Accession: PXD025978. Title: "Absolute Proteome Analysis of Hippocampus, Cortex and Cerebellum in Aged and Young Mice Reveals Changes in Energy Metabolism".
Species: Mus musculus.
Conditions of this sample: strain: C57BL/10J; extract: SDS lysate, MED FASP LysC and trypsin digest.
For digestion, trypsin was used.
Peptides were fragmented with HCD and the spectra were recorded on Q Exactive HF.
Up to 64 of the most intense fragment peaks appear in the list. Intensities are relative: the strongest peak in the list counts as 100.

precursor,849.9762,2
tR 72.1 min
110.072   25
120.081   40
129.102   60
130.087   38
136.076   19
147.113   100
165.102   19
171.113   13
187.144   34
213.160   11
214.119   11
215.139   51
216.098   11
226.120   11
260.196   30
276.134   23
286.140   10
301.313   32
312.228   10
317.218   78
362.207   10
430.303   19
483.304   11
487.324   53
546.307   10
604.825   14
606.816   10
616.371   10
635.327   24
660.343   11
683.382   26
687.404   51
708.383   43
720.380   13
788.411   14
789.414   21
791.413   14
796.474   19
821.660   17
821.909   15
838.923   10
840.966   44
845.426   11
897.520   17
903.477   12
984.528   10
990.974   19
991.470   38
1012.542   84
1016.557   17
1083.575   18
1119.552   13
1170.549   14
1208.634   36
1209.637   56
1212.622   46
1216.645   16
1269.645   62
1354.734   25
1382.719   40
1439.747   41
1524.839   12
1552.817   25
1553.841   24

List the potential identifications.
AAALRAEITDAEGLGLK
ID confidence: secure
Next best: none

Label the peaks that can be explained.
m/z 147.11: y1
m/z 260.20: y2
m/z 317.22: y3
m/z 430.30: y4
m/z 487.32: y5
m/z 616.37: y6
m/z 687.40: y7
m/z 903.48: y9
m/z 1016.56: y10
m/z 1216.65: y12
m/z 214.12: b3
m/z 483.30: b5
m/z 683.38: b7
m/z 796.47: b8
m/z 897.52: b9
m/z 1012.54: b10
m/z 1083.58: b11
m/z 1212.62: b12
m/z 606.82: b12^2
m/z 1269.65: b13
m/z 635.33: b13^2
m/z 1382.72: b14
m/z 1439.75: b15
m/z 720.38: b15^2
m/z 1552.82: b16
m/z 129.10: y1-H2O
m/z 130.09: y1-NH3
m/z 1354.73: y13-H2O
m/z 1524.84: a16
m/z 840.97: prec-H2O^2
m/z 171.11: GL internal
m/z 187.14: IT-CO internal
m/z 215.14: IT internal

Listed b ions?
b3, b5, b7, b8, b9, b10, b11, b12, b13, b14, b15 and b16.